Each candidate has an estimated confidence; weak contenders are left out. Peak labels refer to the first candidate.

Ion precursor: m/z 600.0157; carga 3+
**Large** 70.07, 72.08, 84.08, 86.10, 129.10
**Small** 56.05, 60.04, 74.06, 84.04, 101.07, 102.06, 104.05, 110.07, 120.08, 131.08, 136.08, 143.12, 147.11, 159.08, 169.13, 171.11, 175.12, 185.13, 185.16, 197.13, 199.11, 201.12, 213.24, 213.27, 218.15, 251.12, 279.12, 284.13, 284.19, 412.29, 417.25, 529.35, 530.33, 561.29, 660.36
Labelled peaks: y_1 = 147.11, y_1²⁺ = 74.06, y_2 = 218.15, y_5 = 561.29, y_6 = 660.36, b_4 = 412.29, y_1-H2O = 129.10, y_2-NH3 = 201.12, int. TG-CO = 131.08, int. AV-CO = 143.12, int. TG = 159.08, int. AV = 171.11, int. IA = 185.13, int. PT = 199.11, int. IAV = 284.19, imm S = 60.04, imm P = 70.07, imm V = 72.08, imm E-H2O = 84.04, imm K-NH3 = 84.08, imm L/I = 86.10, imm E = 102.06
Peptide: KIAVITSPTGAVVEDVAK - strong, 90%
Mods: none
Share of listed intensity explained: 69%
Protein match: Exodeoxyribonuclease 7 large subunit (xseA, A0ABM9MQI0)
Protein's organism: Fructobacillus tropaeoli
Neutral mass: 1797.025 Da
Order taken from the database: K1-V4, I5-V12, E14-V16

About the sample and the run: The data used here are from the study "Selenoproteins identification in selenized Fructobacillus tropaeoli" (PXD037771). The specimen is from Fructobacillus tropaeoli. Digestion enzyme: trypsin. Setup: Q Exactive HF, HCD.